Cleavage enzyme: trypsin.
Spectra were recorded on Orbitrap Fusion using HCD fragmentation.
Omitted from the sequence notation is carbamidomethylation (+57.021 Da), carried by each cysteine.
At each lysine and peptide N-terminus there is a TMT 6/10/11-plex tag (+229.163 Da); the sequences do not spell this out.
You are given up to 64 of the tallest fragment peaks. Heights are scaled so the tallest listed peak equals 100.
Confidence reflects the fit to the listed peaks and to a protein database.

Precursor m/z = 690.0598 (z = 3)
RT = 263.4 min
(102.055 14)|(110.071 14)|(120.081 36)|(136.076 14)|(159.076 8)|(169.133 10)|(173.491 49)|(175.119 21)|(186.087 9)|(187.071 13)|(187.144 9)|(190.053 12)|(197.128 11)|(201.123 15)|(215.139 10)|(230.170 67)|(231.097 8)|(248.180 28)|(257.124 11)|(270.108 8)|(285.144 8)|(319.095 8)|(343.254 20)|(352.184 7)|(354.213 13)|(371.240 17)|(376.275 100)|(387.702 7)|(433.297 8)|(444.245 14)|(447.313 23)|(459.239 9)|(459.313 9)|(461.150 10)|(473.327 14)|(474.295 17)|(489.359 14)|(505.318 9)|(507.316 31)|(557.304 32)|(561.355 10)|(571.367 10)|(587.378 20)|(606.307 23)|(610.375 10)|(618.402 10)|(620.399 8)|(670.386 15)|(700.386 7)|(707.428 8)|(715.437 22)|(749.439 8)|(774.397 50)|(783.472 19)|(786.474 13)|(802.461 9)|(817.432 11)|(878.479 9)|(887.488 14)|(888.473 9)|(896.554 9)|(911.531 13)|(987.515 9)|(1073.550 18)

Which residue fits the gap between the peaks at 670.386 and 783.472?
The gap amounts to 113.086; the matching residue is leucine or isoleucine (L/I) at residue mass 113.084.

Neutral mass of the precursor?
2067.158 Da, the result of (m/z minus 1.00728) times 3.

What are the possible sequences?
NDFPAIEGVLLLGEPVR, high

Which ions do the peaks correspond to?
175.119: y1
371.240: y3
557.304: y5
670.386: y6
783.472: y7
896.554: y8
459.239: b2
606.307: b3
774.397: b5
887.488: b6
1073.550: b8
354.213: y3-NH3
102.055: immonium E
120.081: immonium F
230.170: intact tag

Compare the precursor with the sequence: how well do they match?
Calculated m/z: 690.0595; error: +0.4 ppm.

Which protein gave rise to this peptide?
Haloacid dehalogenase-like hydrolase domain-containing 5 (HDHD5, A0A8D1LKV1), residues 183 to 199 (not unique: other genes encoding it, 1).